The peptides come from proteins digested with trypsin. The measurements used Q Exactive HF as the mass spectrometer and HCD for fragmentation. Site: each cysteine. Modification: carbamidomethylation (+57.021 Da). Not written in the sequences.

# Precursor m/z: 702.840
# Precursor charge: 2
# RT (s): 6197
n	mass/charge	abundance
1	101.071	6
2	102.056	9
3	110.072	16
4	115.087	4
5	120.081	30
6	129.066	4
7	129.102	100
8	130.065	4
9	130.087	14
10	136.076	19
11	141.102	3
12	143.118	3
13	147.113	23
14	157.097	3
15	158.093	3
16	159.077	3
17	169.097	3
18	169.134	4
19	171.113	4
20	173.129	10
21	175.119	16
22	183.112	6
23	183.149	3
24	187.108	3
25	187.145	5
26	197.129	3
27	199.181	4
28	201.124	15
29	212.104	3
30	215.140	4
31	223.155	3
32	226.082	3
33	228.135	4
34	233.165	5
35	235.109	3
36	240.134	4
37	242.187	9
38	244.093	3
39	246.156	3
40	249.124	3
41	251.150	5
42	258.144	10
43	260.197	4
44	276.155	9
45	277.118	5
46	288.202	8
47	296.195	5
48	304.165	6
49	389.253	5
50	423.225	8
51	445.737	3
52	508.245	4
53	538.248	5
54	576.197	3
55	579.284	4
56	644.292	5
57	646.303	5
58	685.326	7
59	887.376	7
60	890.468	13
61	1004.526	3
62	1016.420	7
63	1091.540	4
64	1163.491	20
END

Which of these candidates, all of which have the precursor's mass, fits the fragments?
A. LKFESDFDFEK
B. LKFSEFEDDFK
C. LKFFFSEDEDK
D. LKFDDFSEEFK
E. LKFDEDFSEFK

Answer: A
Totals of matched b and y ions: 11 for A, 6 for B, 6 for C, 7 for D and 7 for E.

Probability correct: 99%
Assignments: y1-H2O at 129.102, imm(F) at 120.081, y1 at 147.113, y9 at 1163.491, y1-NH3 at 130.087, y2-H2O at 258.144, y2 at 276.155, b2 at 242.187, imm(E) at 102.056, y3 at 423.225, y5 at 685.326, y8 at 1016.420, y7 at 887.376, b3 at 389.253, y10++ at 646.303, y4 at 538.248